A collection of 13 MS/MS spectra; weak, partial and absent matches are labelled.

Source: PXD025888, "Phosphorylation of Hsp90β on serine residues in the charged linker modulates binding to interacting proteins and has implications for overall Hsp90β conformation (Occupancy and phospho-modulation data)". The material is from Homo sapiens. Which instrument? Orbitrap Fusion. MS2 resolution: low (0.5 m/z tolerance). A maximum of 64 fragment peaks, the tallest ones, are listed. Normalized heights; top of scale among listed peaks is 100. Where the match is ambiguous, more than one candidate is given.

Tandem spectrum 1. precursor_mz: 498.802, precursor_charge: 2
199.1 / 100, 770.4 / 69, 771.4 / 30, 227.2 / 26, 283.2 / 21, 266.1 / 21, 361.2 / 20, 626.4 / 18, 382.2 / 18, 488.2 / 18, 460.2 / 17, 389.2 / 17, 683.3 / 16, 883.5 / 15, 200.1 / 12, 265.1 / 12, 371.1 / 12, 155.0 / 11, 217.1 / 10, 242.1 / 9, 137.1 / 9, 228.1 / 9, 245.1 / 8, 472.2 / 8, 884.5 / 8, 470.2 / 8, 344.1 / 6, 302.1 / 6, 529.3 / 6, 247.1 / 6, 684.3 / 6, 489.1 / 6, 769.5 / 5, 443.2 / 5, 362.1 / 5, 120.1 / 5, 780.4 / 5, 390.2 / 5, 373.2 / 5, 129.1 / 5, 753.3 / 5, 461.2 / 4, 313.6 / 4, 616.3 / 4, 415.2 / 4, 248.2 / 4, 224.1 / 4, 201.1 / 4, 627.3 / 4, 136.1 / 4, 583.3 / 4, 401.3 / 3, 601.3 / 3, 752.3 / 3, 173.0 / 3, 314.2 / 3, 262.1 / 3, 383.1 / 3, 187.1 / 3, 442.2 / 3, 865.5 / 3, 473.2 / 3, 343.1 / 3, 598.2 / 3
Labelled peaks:
155.0 → y(1)
283.2 → y(2)
382.2 → y(3)
529.3 → y(4)
626.4 → y(5)
683.3 → y(6)
770.4 → y(7)
883.5 → y(8)
442.2 → y(8)++
227.2 → b(2)
314.2 → b(3)
371.1 → b(4)
137.1 → y(1)-H2O
266.1 → y(2)-NH3
752.3 → y(7)-H2O
753.3 → y(7)-NH3
865.5 → y(8)-H2O
199.1 → a(2)
265.1 → y(2)-H2O or y(4)++
120.1 → immonium F
383.1 → y(3) M+1
627.3 → y(5) M+1
684.3 → y(6) M+1
771.4 → y(7) M+1
884.5 → y(8) M+1
Best match: ILSGPFVQK[Label:13C(6)15N(2)] 99%
Calculated monoisotopic mass: 995.5895 Da | Bond coverage: 8 of 8 | Protein: Trifunctional purine biosynthetic protein adenosine-3 (GART, P22102)

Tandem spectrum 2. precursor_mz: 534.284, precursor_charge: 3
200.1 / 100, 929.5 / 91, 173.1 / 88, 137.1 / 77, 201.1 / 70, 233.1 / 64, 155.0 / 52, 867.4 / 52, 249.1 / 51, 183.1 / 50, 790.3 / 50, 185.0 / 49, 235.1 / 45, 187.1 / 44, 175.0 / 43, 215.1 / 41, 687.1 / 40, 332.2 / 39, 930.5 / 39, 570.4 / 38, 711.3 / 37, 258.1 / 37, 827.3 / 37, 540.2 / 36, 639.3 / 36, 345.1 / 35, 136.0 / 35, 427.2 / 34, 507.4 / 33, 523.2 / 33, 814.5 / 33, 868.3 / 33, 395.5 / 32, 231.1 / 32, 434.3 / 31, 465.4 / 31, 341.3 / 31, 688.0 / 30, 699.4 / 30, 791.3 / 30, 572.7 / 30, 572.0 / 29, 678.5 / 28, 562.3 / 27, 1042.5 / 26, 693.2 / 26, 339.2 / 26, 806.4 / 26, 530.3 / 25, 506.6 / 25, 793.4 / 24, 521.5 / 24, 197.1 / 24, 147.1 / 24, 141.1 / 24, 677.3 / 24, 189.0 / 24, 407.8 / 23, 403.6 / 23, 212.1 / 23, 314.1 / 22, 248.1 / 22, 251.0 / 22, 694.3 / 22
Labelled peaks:
155.0 → y(1)
434.3 → y(3)
570.4 → y(4)
699.4 → y(5)
814.5 → y(6)
407.8 → y(6)++
929.5 → y(7)
465.4 → y(7)++
1042.5 → y(8)
572.7 → y(9)++
137.1 → y(1)-H2O
678.5 → y(11)-H2O++
200.1 → a(2)
930.5 → y(7) M+1
Best match: NLDDTIDDEK[Label:13C(6)15N(2)]LR[Label:13C(6)15N(4)]K[Label:13C(6)15N(2)] 99%
Calculated monoisotopic mass: 1599.8314 Da | Bond coverage: 8 of 12 | Protein: Polyadenylate-binding protein 4 (PABPC4, Q13310)

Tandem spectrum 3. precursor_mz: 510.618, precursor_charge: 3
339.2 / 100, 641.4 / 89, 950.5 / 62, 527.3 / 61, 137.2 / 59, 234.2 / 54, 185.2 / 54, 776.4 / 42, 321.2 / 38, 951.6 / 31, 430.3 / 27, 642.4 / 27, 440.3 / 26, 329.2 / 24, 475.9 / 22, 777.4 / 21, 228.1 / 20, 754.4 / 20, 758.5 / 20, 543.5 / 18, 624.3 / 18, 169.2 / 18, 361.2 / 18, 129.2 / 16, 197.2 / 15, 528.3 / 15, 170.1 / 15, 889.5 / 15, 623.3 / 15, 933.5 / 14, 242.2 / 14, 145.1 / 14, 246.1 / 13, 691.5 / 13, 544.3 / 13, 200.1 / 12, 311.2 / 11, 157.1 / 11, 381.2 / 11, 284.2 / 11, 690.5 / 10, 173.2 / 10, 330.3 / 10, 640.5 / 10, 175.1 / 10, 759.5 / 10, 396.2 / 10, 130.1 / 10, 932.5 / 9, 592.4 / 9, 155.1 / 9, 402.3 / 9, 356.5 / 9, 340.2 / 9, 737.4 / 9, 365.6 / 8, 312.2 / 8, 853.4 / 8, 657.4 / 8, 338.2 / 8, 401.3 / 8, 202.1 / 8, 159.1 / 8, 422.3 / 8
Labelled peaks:
185.2 → y(1)
242.2 → y(2)
339.2 → y(3)
440.3 → y(4)
527.3 → y(5)
641.4 → y(6)
754.4 → y(7)
853.4 → y(8)
950.5 → y(9)
475.9 → y(9)++
592.4 → y(11)++
145.1 → b(2)
246.1 → b(3)
776.4 → b(8)
889.5 → b(9)
422.3 → y(4)-H2O
624.3 → y(6)-NH3
737.4 → y(7)-NH3
933.5 → y(9)-NH3
228.1 → b(3)-H2O
329.2 → b(4)-H2O
758.5 → b(8)-H2O
321.2 → y(3)-H2O or y(6)++
528.3 → y(5) M+1
642.4 → y(6) M+1
759.5 → b(8)-H2O M+1
777.4 → b(8) M+1
951.6 → y(9) M+1
Best match: SGTTPK[Label:13C(6)15N(2)]PVINSTPGR[Label:13C(6)15N(4)] 99%
Calculated monoisotopic mass: 1528.8328 Da | Bond coverage: 12 of 14 | Protein: Cell division cycle 5-like protein (CDC5L, Q99459)

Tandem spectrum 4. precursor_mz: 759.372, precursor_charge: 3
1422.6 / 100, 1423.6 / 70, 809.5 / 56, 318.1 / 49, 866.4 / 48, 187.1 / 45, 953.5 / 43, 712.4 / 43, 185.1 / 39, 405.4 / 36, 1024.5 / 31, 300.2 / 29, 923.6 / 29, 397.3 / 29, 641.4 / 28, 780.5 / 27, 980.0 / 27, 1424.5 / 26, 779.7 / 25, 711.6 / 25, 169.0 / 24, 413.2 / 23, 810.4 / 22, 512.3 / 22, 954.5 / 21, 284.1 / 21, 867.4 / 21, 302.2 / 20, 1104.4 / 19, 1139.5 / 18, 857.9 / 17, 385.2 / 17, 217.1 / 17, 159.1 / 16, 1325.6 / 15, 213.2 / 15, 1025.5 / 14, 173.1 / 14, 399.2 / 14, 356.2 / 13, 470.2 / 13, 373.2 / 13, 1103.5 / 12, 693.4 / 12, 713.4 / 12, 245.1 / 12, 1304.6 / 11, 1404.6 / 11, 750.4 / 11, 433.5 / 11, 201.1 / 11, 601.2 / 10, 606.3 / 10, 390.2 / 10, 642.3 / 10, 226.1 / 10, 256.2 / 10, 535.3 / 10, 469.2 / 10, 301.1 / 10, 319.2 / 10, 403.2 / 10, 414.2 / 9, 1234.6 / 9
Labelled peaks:
185.1 → y(1)
284.1 → y(2)
397.3 → y(3)
512.3 → y(4)
641.4 → y(5)
712.4 → y(6)
809.5 → y(7)
405.4 → y(7)++
866.4 → y(8)
953.5 → y(9)
1024.5 → y(10)
1139.5 → y(11)
1325.6 → y(13)
1422.6 → y(14)
857.9 → y(17)++
923.6 → y(18)++
980.0 → y(19)++
187.1 → b(2)
318.1 → b(3)
169.0 → b(2)-H2O
300.2 → b(3)-H2O
413.2 → b(4)-H2O
601.2 → b(6)-H2O
1234.6 → b(12)-H2O
159.1 → a(2)
403.2 → a(4)
642.3 → y(5) M+1
713.4 → y(6) M+1
810.4 → y(7) M+1
867.4 → y(8) M+1
954.5 → y(9) M+1
1025.5 → y(10) M+1
1423.6 → y(14) M+1
Best match: EGMLMGVK[Label:13C(6)15N(2)]PGEDASGPAEDLVR[Label:13C(6)15N(4)] 99%
Calculated monoisotopic mass: 2275.0943 Da | Bond coverage: 17 of 21 | Protein: Rab11 family-interacting protein 1 (RAB11FIP1, Q6WKZ4)

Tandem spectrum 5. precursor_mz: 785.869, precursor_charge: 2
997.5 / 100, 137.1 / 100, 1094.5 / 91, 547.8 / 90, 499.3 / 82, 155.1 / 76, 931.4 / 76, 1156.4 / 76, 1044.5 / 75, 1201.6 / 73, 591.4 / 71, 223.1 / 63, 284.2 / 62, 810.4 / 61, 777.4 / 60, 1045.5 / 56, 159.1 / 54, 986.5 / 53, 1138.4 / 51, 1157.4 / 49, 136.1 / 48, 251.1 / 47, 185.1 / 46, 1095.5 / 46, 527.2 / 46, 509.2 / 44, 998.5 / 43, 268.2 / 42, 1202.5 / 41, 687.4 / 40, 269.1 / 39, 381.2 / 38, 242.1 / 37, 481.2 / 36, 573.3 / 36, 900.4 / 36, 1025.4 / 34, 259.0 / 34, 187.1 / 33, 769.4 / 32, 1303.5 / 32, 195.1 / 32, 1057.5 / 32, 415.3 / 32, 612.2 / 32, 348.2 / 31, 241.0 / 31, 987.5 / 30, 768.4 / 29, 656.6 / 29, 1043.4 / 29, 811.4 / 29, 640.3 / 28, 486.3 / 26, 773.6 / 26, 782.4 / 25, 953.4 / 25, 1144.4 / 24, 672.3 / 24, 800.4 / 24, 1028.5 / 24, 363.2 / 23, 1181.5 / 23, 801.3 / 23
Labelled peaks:
155.1 → y(1)
268.2 → y(2)
415.3 → y(3)
687.4 → y(6)
931.4 → y(8)
1044.5 → y(9)
1181.5 → y(10)
591.4 → y(10)++
259.0 → b(2)
527.2 → b(4)
640.3 → b(5)
769.4 → b(6)
486.3 → b(8)++
1156.4 → b(10)
1303.5 → b(11)
241.0 → b(2)-H2O
953.4 → b(8)-H2O
1138.4 → b(10)-H2O
1045.5 → y(9) M+1
1157.4 → b(10) M+1
Best match: EEMHLEDSANFIK[Label:13C(6)15N(2)] 99%
Calculated monoisotopic mass: 1569.7225 Da | Bond coverage: 10 of 12 | Protein: Sarcoplasmic/endoplasmic reticulum calcium ATPase 2 (ATP2A2, P16615)

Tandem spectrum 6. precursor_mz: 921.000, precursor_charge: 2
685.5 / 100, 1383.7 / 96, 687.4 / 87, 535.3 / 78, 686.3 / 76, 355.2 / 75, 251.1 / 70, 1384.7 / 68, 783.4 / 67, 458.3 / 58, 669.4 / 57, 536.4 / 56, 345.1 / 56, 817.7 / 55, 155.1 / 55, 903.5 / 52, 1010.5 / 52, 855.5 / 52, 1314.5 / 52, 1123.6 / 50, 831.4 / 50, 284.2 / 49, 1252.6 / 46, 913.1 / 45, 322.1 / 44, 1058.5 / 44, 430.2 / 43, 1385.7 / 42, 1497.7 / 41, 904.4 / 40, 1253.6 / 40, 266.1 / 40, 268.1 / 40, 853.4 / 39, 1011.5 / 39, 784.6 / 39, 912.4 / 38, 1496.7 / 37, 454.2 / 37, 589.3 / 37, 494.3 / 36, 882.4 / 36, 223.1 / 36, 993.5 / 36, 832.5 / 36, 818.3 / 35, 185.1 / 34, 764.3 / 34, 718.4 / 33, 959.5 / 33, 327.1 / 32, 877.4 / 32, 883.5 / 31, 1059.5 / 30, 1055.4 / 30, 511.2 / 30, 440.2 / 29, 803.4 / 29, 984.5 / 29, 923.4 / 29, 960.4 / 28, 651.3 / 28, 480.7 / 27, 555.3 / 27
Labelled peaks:
155.1 → y(1)
284.2 → y(2)
355.2 → y(3)
454.2 → y(4)
555.3 → y(5)
669.4 → y(7)
783.4 → y(8)
882.4 → y(9)
1010.5 → y(10)
1123.6 → y(11)
1252.6 → y(12)
1383.7 → y(13)
1496.7 → y(14)
817.7 → y(15)++
345.1 → b(3)
458.3 → b(4)
589.3 → b(5)
718.4 → b(6)
831.4 → b(7)
959.5 → b(8)
480.7 → b(8)++
1058.5 → b(9)
651.3 → y(7)-H2O
440.2 → b(4)-H2O
803.4 → a(7)
784.6 → y(8) M+1
1011.5 → y(10) M+1
1059.5 → b(9) M+1
1253.6 → y(12) M+1
1384.7 → y(13) M+1
1497.7 → y(14) M+1
Best match: K[Label:13C(6)15N(2)]AHLMEIQVNGGTVAEK[Label:13C(6)15N(2)] 99%
Calculated monoisotopic mass: 1839.9848 Da | Bond coverage: 14 of 16 | Protein: Large ribosomal subunit protein uL3 (RPL3, P39023)

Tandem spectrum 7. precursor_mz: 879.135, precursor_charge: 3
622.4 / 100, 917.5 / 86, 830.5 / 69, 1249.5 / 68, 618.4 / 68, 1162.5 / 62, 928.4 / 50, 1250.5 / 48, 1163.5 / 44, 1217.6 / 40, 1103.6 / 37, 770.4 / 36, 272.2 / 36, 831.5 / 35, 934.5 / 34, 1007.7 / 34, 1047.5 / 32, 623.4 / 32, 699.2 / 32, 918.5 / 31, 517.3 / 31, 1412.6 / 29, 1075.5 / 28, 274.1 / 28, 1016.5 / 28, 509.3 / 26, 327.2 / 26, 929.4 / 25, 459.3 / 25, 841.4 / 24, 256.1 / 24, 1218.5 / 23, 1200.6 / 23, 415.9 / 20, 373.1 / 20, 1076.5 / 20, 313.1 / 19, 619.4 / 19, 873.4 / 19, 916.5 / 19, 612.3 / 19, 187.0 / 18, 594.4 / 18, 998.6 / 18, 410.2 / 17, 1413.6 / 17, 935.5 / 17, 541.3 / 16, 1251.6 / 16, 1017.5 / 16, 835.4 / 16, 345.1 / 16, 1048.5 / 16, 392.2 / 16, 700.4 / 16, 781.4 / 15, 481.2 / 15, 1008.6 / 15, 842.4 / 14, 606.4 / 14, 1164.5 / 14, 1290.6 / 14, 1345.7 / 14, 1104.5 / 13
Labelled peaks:
517.3 → y(4)
618.4 → y(5)
830.5 → y(7)
415.9 → y(7)++
917.5 → y(8)
1016.5 → y(9)
1103.6 → y(10)
1217.6 → y(11)
1345.7 → y(12)
1007.7 → y(18)++
781.4 → y(21)+++
410.2 → b(4)
509.3 → b(5)
622.4 → b(6)
934.5 → b(9)
1047.5 → b(10)
1162.5 → b(11)
1290.6 → b(12)
1200.6 → y(11)-NH3
392.2 → b(4)-H2O
916.5 → b(9)-H2O
481.2 → a(5)
594.4 → a(6)
998.6 → y(18)-H2O++ or y(9)-H2O
873.4 → p-H2O+++
619.4 → y(5) M+1
623.4 → b(6) M+1
831.5 → y(7) M+1
918.5 → y(8) M+1
935.5 → b(9) M+1
1017.5 → y(9) M+1
1048.5 → b(10) M+1
1104.5 → y(10) M+1
1163.5 → b(11) M+1
1218.5 → y(11) M+1
Best match: K[Label:13C(6)15N(2)]GTDVLPSQIDQQNSVSPDTPVR[Label:13C(6)15N(4)]K[Label:13C(6)15N(2)] 99%
Calculated monoisotopic mass: 2634.3823 Da | Bond coverage: 15 of 23 | Protein: Ligand-dependent nuclear receptor-interacting factor 1 (LRIF1, Q5T3J3)

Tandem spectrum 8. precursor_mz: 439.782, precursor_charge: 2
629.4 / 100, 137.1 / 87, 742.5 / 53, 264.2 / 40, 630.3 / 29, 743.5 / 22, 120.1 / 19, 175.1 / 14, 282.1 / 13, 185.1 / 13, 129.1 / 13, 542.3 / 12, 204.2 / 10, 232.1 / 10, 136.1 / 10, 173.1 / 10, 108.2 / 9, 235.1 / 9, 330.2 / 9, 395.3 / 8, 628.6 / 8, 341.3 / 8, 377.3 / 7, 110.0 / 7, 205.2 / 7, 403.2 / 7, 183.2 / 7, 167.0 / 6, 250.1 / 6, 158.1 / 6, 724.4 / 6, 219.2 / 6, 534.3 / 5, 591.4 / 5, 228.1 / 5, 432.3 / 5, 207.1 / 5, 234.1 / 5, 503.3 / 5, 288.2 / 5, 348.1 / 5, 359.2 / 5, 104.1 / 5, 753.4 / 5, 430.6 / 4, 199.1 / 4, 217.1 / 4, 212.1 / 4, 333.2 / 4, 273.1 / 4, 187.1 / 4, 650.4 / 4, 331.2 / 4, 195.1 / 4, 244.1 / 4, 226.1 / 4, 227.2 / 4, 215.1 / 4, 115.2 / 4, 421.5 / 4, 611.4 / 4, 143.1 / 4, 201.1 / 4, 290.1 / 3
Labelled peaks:
185.1 → y(1)
282.1 → y(2)
395.3 → y(3)
542.3 → y(4)
629.4 → y(5)
742.5 → y(6)
250.1 → b(2)
264.2 → y(2)-H2O
377.3 → y(3)-H2O
611.4 → y(5)-H2O
724.4 → y(6)-H2O
232.1 → b(2)-H2O
120.1 → immonium F
630.3 → y(5) M+1
743.5 → y(6) M+1
Best match: K[Label:13C(6)15N(2)]LSFLPR[Label:13C(6)15N(4)] 99%
Calculated monoisotopic mass: 877.5504 Da | Bond coverage: 6 of 6 | Protein: Ribosome biogenesis protein BOP1 (BOP1, Q14137)

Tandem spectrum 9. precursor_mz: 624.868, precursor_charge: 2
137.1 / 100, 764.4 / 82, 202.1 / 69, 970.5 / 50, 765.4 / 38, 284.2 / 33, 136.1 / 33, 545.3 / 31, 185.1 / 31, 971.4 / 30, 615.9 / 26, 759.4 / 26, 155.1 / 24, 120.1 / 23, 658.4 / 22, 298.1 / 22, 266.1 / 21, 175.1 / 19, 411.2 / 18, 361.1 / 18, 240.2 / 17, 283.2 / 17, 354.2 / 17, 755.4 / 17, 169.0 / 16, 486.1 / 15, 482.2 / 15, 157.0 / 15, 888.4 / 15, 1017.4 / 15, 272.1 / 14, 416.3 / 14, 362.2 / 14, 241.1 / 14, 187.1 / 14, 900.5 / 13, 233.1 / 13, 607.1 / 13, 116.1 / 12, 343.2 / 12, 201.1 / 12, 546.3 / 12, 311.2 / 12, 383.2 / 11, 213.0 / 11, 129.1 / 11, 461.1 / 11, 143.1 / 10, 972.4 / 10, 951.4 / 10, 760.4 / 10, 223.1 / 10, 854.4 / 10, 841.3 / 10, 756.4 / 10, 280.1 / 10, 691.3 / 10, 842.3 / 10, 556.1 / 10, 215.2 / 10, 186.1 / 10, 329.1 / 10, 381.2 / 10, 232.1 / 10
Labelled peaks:
155.1 → y(1)
283.2 → y(2)
354.2 → y(3)
764.4 → y(7)
900.5 → y(8)
202.1 → b(2)
137.1 → y(1)-H2O
266.1 → y(2)-NH3
185.1 → b(2)-NH3
615.9 → p-H2O++
120.1 → immonium F
765.4 → y(7) M+1
Best match: SNFK[Label:13C(6)15N(2)]PSLLAQK[Label:13C(6)15N(2)] 99%
Calculated monoisotopic mass: 1247.7209 Da | Bond coverage: 6 of 10 | Protein: AP-2 complex subunit mu (AP2M1, Q96CW1)

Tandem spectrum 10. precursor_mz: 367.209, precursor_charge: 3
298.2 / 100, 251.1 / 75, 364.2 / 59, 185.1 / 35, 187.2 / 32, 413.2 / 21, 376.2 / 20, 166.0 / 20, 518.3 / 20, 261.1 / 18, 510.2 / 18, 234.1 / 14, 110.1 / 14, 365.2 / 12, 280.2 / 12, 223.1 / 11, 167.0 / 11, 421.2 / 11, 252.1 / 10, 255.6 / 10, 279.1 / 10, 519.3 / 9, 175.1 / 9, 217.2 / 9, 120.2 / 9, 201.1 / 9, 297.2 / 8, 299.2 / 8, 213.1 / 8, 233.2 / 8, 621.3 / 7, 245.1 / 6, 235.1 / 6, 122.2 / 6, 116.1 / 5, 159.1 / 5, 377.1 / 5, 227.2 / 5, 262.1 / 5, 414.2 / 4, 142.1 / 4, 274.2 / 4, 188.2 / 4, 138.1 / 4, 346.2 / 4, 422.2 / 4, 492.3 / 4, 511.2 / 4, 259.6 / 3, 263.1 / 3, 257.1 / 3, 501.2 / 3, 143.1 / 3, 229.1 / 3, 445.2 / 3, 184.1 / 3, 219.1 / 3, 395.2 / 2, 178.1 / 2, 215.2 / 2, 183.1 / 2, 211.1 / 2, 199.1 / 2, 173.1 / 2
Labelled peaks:
185.1 → y(1)
298.2 → y(2)
413.2 → y(3)
510.2 → y(4)
255.6 → y(4)++
251.1 → b(2)
364.2 → b(3)
280.2 → y(2)-H2O
395.2 → y(3)-H2O
233.2 → b(2)-H2O
346.2 → b(3)-H2O
223.1 → a(2)
110.1 → immonium H
365.2 → b(3) M+1
414.2 → y(3) M+1
511.2 → y(4) M+1
Best match: IHIPEPDLR[Label:13C(6)15N(4)] 99%
Calculated monoisotopic mass: 1098.6061 Da | Bond coverage: 6 of 8 | Protein: Forkhead box protein K1 (FOXK1, P85037)

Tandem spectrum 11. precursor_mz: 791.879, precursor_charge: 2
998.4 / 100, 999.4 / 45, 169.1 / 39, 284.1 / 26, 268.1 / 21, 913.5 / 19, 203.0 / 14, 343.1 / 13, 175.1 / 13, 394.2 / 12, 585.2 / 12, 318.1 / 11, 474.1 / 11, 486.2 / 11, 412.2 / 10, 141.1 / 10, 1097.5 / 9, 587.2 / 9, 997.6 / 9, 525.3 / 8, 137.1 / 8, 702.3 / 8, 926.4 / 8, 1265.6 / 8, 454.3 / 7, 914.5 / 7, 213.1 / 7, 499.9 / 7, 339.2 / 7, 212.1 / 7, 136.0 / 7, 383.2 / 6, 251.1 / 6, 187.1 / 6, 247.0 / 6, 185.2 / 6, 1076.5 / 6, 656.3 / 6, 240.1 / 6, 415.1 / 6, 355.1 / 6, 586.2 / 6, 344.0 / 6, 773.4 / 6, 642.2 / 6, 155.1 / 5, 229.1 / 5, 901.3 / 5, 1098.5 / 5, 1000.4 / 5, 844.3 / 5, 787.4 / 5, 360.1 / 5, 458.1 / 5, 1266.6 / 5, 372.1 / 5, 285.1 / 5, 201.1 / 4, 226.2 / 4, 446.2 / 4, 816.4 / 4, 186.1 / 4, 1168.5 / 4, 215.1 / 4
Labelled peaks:
155.1 → y(1)
226.2 → y(2)
412.2 → y(4)
525.3 → y(5)
656.3 → y(6)
787.4 → y(7)
901.3 → y(8)
998.4 → y(9)
499.9 → y(9)++
1097.5 → y(10)
1168.5 → y(11)
1265.6 → y(12)
203.0 → b(2)
318.1 → b(3)
415.1 → b(4)
486.2 → b(5)
585.2 → b(6)
137.1 → y(1)-H2O
185.2 → b(2)-H2O
175.1 → a(2)
458.1 → a(5)
394.2 → y(4)-H2O or y(7)++
586.2 → b(6) M+1
999.4 → y(9) M+1
1098.5 → y(10) M+1
1266.6 → y(12) M+1
Best match: AMDPAVPNMMIDAAK[Label:13C(6)15N(2)] 99%
Calculated monoisotopic mass: 1581.7445 Da | Bond coverage: 12 of 14 | Protein: Protein diaphanous homolog 1 (DIAPH1, O60610)

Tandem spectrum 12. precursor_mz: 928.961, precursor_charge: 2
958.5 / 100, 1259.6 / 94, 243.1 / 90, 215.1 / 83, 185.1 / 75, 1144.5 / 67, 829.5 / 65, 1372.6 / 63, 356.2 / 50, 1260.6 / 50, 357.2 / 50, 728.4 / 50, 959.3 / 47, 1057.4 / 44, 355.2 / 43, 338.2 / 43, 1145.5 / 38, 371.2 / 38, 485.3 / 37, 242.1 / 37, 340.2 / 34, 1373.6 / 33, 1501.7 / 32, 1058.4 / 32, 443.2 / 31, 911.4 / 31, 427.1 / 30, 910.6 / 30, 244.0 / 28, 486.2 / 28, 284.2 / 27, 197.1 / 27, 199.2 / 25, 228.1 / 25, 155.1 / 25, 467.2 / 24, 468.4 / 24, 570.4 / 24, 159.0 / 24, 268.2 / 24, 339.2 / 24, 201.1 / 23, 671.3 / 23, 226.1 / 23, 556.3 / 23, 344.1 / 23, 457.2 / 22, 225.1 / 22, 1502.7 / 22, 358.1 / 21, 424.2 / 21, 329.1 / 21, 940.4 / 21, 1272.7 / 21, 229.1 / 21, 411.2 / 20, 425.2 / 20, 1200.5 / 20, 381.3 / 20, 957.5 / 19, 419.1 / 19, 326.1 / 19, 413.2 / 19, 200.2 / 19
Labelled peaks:
185.1 → y(1)
284.2 → y(2)
371.2 → y(3)
486.2 → y(4)
671.3 → y(6)
728.4 → y(7)
829.5 → y(8)
958.5 → y(9)
1057.4 → y(10)
1144.5 → y(11)
1259.6 → y(12)
1372.6 → y(13)
1501.7 → y(14)
243.1 → b(2)
356.2 → b(3)
485.3 → b(4)
940.4 → y(9)-H2O
225.1 → b(2)-H2O
226.1 → b(2)-NH3
338.2 → b(3)-H2O
467.2 → b(4)-H2O
215.1 → a(2)
457.2 → a(4)
570.4 → a(5)
959.3 → y(9) M+1
1058.4 → y(10) M+1
1145.5 → y(11) M+1
1260.6 → y(12) M+1
1373.6 → y(13) M+1
1502.7 → y(14) M+1
Best match: ELLELDSVETGGQDSVR[Label:13C(6)15N(4)] 99%
Calculated monoisotopic mass: 1855.9039 Da | Bond coverage: 14 of 16 | Protein: BAG family molecular chaperone regulator 4 (BAG4, O95429)

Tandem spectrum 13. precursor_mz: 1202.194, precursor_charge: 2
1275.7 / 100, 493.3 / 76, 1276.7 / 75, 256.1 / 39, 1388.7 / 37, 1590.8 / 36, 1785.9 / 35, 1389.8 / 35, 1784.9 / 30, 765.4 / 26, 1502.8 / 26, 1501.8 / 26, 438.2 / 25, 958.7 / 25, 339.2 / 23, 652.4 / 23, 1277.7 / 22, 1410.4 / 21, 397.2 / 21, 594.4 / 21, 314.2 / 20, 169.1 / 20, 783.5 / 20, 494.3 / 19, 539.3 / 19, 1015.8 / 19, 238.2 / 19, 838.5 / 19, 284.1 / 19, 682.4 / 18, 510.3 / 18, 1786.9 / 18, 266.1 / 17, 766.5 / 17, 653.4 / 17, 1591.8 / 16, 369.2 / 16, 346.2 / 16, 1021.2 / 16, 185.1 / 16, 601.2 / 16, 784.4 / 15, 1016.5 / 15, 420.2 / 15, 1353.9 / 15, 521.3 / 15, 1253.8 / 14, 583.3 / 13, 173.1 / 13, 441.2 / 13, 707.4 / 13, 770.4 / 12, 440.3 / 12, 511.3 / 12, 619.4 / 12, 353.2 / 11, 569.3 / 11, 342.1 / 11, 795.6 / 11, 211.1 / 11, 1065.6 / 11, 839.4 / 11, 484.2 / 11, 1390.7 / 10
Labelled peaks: none made
Best match: unidentified